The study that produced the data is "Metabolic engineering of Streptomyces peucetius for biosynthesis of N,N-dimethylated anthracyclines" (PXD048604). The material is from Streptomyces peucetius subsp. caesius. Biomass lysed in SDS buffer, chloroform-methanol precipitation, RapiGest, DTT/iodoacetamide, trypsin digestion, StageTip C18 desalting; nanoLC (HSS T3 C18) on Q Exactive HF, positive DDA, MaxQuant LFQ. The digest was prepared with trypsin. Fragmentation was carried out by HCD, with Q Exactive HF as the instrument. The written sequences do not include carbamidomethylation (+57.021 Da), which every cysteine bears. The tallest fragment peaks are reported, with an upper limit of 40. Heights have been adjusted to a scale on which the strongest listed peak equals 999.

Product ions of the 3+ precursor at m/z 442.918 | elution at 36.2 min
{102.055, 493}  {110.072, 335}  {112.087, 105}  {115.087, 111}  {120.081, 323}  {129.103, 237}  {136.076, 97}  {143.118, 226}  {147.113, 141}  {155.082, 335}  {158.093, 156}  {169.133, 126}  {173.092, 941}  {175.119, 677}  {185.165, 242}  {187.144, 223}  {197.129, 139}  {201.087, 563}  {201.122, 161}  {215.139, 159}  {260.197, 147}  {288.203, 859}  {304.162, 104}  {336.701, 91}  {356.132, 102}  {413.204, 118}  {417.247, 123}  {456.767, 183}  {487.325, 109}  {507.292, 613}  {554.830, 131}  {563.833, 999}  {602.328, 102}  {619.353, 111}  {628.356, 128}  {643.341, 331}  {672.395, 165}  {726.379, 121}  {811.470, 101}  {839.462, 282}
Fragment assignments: 563.833 y9++; 173.092 a2; 288.203 y2; 175.119 y1; 507.292 y8++; 201.087 b2; 102.055 Imm-E; 643.341 y5; 187.144 int. LT-CO; 456.767 y7++; 215.139 int. LT; 158.093 y1-NH3; 197.129 int. LT-H2O; 554.830 y9-H2O++; 628.356 y10++; 417.247 y3; 619.353 y10-H2O++; 112.087 Imm-R-NH3
Peptide candidates:
* AELTIRPEEIR | very high
PTMs: none; Chemical formula: C57H99N17O19; Intensity explained: 65%; Cleavages seen: 8 of 10; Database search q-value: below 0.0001; Species: Streptomyces peucetius; Observed mass: 1325.732 Da